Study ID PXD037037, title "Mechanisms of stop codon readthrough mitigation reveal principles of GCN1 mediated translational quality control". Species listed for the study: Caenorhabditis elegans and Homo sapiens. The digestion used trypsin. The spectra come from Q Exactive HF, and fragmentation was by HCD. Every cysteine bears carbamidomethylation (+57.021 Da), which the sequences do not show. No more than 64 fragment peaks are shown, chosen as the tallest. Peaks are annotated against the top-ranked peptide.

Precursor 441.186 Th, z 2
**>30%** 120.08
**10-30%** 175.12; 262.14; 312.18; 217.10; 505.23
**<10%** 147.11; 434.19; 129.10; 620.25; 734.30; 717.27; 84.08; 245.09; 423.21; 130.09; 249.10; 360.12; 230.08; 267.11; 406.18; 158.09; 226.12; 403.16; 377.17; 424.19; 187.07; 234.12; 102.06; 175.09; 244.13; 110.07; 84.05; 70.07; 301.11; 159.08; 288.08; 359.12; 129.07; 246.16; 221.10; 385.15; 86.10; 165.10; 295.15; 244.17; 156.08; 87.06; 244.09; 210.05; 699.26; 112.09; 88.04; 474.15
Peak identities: 147.11 y1; 262.14 y2; 377.17 y3; 434.19 y4; 505.23 y5; 620.25 y6; 734.30 y7; 129.10 y1-18; 130.09 y1-17; 244.13 y2-18; 717.27 y7-17; 245.09 b2-17; 360.12 b3-17; 234.12 a2; 129.07 AG internal; 159.08 DA-28 internal; 187.07 DA internal; 230.08 ND internal; 244.09 DAG internal; 288.08 GDD internal; 301.11 NDA internal; 359.12 DAGD internal; 84.08 K-17 immonium; 87.06 N immonium; 88.04 D immonium; 120.08 F immonium
Proposed sequence: FNDAGDDK (almost certain, 99%)
Modifications: none; Chemical formula: C36H52N10O16; Monoisotopic mass: 880.3563 Da; Intensity explained: 69%; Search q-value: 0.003; Protein match: ATP synthase subunit alpha, mitochondrial (atp-1, Q9XXK1); Residues: 217-224; Order not shown by the fragments: none